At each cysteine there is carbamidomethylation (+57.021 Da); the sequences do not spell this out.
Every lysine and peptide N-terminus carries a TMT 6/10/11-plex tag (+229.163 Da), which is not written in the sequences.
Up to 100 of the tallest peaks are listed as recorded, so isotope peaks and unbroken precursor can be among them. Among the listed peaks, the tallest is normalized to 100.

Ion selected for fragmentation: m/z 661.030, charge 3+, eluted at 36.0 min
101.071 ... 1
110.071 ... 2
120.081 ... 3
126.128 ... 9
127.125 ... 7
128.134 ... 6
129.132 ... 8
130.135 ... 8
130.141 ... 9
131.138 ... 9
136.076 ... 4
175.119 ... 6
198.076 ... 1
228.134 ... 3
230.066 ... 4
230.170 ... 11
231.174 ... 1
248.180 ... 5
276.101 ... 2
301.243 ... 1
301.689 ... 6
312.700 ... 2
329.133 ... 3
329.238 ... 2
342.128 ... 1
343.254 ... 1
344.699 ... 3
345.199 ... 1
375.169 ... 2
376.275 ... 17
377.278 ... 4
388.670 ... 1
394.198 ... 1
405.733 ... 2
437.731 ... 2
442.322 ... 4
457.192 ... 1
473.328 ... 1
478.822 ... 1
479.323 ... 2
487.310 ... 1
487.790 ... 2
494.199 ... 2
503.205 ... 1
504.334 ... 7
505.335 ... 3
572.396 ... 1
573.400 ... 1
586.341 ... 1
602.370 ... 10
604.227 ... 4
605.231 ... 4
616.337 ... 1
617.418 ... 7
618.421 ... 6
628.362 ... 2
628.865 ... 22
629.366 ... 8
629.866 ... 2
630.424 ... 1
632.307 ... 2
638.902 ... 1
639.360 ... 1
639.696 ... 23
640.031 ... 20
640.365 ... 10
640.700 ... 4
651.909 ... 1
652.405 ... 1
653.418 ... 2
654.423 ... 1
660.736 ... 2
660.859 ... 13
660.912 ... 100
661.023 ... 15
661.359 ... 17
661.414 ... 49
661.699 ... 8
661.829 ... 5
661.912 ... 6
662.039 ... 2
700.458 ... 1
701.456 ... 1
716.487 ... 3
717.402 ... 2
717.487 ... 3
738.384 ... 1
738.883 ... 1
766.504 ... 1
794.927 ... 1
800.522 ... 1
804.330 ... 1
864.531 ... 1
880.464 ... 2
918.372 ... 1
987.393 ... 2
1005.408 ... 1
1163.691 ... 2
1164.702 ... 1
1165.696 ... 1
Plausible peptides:
1) VIPNLPEDADRPM[Oxidation]LR, 90%
Intensity explained: 27% | Bonds covered: 7 of 14 | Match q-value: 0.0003 | Observed mass: 1980.068 Da
Peak annotations: 175.119 (y1), 344.699 (y5++), 437.731 (y7++), 329.238 (b1), 442.322 (b2), 653.418 (b4), 766.504 (b5), 312.700 (y5-CH4SO++), 405.733 (y7-CH4SO++), 301.243 (a1), 639.696 (precursor-CH4SO+++), 230.170 (tag ion), 126.128 (tag reporter), 127.125 (tag reporter), 128.134 (tag reporter), 129.132 (tag reporter), 130.135 (tag reporter), 130.141 (tag reporter), 131.138 (tag reporter), 231.174 (tag ion iso1), 345.199 (y5++ iso1), 640.031 (precursor-CH4SO+++ iso1), 640.365 (precursor-CH4SO+++ iso2), 640.700 (precursor-CH4SO+++ iso3), 654.423 (b4 iso1)

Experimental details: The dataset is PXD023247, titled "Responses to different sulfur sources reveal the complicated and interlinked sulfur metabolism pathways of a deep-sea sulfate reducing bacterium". The sample material stems from Oceanidesulfovibrio marinus. Conditions of this sample: run type: fraction series; strain: CS1; material: cells. Peptides were generated by digestion with trypsin. Fragment spectra were generated by HCD and measured on Q Exactive Plus.